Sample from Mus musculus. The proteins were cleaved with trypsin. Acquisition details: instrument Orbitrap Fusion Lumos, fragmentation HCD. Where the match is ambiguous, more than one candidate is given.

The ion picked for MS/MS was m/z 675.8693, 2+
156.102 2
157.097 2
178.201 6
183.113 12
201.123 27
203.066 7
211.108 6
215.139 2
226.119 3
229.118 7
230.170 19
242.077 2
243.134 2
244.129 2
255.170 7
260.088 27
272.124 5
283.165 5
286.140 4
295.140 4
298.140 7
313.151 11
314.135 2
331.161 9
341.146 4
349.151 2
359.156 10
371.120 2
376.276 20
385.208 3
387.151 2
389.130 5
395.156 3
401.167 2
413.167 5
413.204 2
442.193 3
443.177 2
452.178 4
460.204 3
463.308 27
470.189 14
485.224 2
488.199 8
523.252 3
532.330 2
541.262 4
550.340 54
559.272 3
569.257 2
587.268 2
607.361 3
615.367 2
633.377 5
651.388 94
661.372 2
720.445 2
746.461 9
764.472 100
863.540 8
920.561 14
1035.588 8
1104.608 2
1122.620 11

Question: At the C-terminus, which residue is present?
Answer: That is lysine (K).

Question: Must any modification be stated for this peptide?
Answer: Yes. To report: a TMT 6/10/11-plex tag on K11.

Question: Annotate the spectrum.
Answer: 376.276 [y(1)], 463.308 [y(2)], 550.340 [y(3)], 651.388 [y(4)], 764.472 [y(5)], 863.540 [y(6)], 920.561 [y(7)], 1035.588 [y(8)], 1122.620 [y(9)], 229.118 [b(2)], 488.199 [b(5)], 587.268 [b(6)], 532.330 [y(3)-H2O], 633.377 [y(4)-H2O], 746.461 [y(5)-H2O], 1104.608 [y(9)-H2O], 211.108 [b(2)-H2O], 298.140 [b(3)-H2O], 413.167 [b(4)-H2O], 470.189 [b(5)-H2O], 569.257 [b(6)-H2O], 201.123 [a(2)], 460.204 [a(5)], 559.272 [a(6)], 157.097 [int(GV)], 203.066 [int(SD)], 215.139 [int(LT)], 242.077 [int(SDG-H2O)], 260.088 [int(SDG)], 272.124 [int(DGV)], 359.156 [int(VSDG)], 385.208 [int(DGVL)], 230.170 [cleaved tag]

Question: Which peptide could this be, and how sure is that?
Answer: EVSDGVLTSSK[TMT6plex] [0.99]

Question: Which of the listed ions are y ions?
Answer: y1, y2, y3, y4, y5, y6, y7, y8 and y9.

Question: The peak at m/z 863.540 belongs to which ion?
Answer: The signal at m/z 863.540 is annotated y(6): the last 6 residues (VLTSSK), charge 1+.

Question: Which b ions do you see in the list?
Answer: b2, b5 and b6.